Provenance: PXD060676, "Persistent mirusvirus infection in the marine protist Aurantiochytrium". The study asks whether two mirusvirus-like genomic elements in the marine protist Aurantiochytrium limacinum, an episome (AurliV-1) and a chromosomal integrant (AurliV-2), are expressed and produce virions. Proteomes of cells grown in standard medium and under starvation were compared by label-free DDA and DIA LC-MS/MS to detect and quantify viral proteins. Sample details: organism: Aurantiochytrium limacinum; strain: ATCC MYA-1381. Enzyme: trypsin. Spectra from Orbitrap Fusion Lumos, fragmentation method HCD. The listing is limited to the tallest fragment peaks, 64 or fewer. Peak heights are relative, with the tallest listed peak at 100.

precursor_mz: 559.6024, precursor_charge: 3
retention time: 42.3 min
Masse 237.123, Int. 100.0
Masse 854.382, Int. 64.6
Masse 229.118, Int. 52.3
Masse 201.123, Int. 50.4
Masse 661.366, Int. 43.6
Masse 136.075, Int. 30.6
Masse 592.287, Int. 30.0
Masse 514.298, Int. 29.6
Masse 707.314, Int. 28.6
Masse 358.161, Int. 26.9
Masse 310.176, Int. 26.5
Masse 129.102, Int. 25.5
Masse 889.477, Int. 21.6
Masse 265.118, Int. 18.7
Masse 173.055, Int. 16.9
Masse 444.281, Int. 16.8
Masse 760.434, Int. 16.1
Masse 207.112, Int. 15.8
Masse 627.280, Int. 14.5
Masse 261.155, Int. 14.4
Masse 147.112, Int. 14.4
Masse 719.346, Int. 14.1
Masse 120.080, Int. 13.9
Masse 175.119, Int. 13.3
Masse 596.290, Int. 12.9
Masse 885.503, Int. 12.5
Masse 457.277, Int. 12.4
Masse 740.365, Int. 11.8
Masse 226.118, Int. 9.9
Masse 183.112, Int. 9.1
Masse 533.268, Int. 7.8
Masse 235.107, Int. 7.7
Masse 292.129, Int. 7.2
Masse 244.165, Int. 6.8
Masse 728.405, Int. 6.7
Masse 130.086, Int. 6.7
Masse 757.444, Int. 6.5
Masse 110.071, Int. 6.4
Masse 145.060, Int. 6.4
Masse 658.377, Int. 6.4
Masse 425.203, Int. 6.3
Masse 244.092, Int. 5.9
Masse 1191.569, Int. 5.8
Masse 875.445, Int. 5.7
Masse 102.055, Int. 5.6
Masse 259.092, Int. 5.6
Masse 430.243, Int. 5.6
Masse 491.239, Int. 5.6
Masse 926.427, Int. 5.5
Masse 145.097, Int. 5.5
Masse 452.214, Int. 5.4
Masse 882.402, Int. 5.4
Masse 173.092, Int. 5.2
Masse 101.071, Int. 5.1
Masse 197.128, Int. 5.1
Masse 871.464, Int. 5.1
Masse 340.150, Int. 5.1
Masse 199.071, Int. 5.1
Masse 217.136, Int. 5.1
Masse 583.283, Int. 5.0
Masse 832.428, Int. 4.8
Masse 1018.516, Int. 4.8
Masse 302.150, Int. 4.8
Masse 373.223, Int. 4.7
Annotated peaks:
147.112: y1 +K
310.176: y2 +Y
425.203: y3 +D
627.280: y5 +CV
740.365: y6 +L
926.427: y8 +GE
1191.569: y11 +PPA
596.290: y11 2+
173.055: b2 +DG
244.092: b3 +A
583.283: b6 +NKP
129.102: y1-H2O
130.086: y1-NH3
235.107: b5-NH3 2+
145.060: a2
102.055: imm(E)
136.075: imm(Y)
Best hit: DGANKPPAGELCVDYK
Est. probability: 99%
Mods: none; Chemical formula: C72H113N19O25S; Precursor mass error: -1.3 ppm; Backbone bonds with an ion: 10 of 15; Measured neutral mass: 1675.785 Da; Peptide ends: one end was not made by the enzyme; Order taken from the database: D1-G2, N4-K5, P7-A8, G9-E10, C12-V13